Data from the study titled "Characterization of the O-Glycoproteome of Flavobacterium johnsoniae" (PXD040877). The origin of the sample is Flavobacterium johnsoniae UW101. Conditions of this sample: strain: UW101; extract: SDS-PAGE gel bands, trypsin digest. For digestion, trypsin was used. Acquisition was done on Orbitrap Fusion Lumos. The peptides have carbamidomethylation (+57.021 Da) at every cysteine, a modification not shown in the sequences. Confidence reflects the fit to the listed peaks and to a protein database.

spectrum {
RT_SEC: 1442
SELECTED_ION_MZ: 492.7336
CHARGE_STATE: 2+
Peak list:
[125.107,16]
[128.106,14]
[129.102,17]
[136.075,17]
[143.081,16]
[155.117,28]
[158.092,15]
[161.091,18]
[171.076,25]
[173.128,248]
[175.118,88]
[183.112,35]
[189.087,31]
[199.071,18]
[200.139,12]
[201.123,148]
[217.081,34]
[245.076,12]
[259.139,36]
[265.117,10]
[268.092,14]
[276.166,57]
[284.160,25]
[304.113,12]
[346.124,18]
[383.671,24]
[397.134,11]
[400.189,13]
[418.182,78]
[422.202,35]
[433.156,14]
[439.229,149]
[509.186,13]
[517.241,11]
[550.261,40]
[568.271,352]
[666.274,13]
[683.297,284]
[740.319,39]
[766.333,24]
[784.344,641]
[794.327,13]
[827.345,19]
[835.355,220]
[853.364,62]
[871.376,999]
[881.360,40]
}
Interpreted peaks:
* 175.118 = y1
* 276.166 = y2
* 439.229 = y3
* 568.271 = y4
* 683.297 = y5
* 784.344 = y6
* 871.376 = y7
* 201.123 = b2
* 158.092 = y1-NH3
* 259.139 = y2-NH3
* 422.202 = y3-NH3
* 550.261 = y4-H2O
* 666.274 = y5-NH3
* 766.333 = y6-H2O
* 383.671 = y6-H2O++
* 853.364 = y7-H2O
* 183.112 = b2-H2O
* 284.160 = b3-H2O
* 173.128 = a2
* 161.091 = internal-ST-CO
* 171.076 = internal-ST-H2O
* 189.087 = internal-ST
* 199.071 = internal-TD-H2O
* 217.081 = internal-TD
* 245.076 = internal-DE
* 265.117 = internal-YT
* 304.113 = internal-STD
* 346.124 = internal-TDE
* 433.156 = internal-STDE
* 509.186 = internal-TDEY
* 136.075 = Y immonium
Best hit: ISTDEYTR
Estimated probability: 99%
Modified residues: none | Mass error: -3.4 ppm | Cleavages seen: 7 of 7 | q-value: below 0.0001 | Source protein: Organic solvent tolerance protein OstA-like protein (Fjoh_4586, A5FB33) | Protein positions: 625-632 | Precursor neutral mass: 983.453 Da | Stretches of unproven order: none